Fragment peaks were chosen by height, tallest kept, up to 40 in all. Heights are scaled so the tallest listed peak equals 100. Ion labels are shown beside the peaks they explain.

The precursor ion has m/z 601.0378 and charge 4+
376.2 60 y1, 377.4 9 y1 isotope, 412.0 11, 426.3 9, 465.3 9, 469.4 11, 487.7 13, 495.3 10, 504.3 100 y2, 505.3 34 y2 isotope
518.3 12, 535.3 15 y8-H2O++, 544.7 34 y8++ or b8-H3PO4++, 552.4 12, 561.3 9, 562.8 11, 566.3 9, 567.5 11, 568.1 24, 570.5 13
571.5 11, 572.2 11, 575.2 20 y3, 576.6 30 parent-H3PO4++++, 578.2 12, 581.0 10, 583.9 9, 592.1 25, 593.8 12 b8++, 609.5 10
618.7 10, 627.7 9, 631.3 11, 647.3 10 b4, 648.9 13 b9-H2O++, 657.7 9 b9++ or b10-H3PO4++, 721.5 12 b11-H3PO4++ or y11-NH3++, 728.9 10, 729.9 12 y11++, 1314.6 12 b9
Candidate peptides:
1. [TMT6plex]-TTSQT[Phospho]DNEQPQGETAQK[TMT6plex] 0.40
2. [TMT6plex]-TTS[Phospho]QTDNEQPQGETAQK[TMT6plex] 0.25
3. [TMT6plex]-TT[Phospho]SQTDNEQPQGETAQK[TMT6plex] 0.10
4. [TMT6plex]-T[Phospho]TSQTDNEQPQGETAQK[TMT6plex] 0.10
The site of the modification is ambiguous.
Protein's organism: Drosophila melanogaster

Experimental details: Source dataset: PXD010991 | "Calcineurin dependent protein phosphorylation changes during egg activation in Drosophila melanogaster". The biological source of the sample is Drosophila melanogaster. Conditions of this sample: material: mature oocytes and activated unfertilized eggs (mixed in TMT set); extract: global proteome (high-pH reversed-phase fractions combined); mixed conditions: control and calcineurin-perturbed germline, oocyte and activated egg. Proteolysis was carried out with trypsin. MS/MS acquired on Orbitrap Fusion. Fragment m/z values are accurate only to about 0.5.